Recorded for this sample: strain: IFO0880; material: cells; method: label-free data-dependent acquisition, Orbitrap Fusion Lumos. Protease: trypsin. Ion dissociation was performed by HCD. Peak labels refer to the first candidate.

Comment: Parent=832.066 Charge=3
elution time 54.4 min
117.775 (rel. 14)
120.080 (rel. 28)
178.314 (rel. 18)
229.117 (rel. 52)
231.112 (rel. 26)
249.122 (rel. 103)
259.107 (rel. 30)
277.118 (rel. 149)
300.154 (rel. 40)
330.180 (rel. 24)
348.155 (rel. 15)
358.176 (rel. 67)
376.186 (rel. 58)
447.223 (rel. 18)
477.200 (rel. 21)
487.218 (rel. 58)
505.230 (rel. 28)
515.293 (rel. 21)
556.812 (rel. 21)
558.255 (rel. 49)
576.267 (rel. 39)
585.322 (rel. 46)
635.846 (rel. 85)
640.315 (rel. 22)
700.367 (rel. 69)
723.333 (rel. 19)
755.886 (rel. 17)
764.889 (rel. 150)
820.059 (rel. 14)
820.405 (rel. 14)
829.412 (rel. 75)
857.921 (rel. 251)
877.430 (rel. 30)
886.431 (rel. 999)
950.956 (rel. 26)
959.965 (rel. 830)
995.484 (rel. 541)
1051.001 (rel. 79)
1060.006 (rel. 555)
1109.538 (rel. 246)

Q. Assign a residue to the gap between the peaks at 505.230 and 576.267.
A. Taking the difference yields 71.037, in agreement with alanine (A), residue mass 71.037.

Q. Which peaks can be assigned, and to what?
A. 515.29 is y5 | 556.81 is y11^2+ | 585.32 is y12^2+ +G | 635.85 is y13^2+ +T | 700.37 is y14^2+ +E | 764.89 is y15^2+ +E | 829.41 is y16^2+ +E | 857.92 is y17^2+ +G | 886.43 is y18^2+ +G | 959.97 is y19^2+ +F | 995.48 is y20^2+ +A | 1060.01 is y21^2+ +E | 1109.54 is y22^2+ +V | 277.12 is b2 +EF | 376.19 is b3 +V | 505.23 is b4 +E | 576.27 is b5 +A | 723.33 is b6 +F | 755.89 is y15-H2O^2+ | 820.41 is y16-H2O^2+ | 877.43 is y18-H2O^2+ | 950.96 is y19-H2O^2+ | 1051.00 is y21-H2O^2+ | 259.11 is b2-H2O | 358.18 is b3-H2O | 487.22 is b4-H2O | 558.26 is b5-H2O | 249.12 is a2 | 229.12 is VE internal | 300.15 is VEA internal | 348.16 is EAF internal | 447.22 is FVEA internal | 120.08 is F immonium

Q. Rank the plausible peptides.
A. EFVEAFGGEEETGPSTGVRPGVSR, confident, 99%

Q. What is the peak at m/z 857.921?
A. Identity of m/z 857.921: y17^2+ - the last 17 residues (GEEETGPSTGVRPGVSR), charge 2+.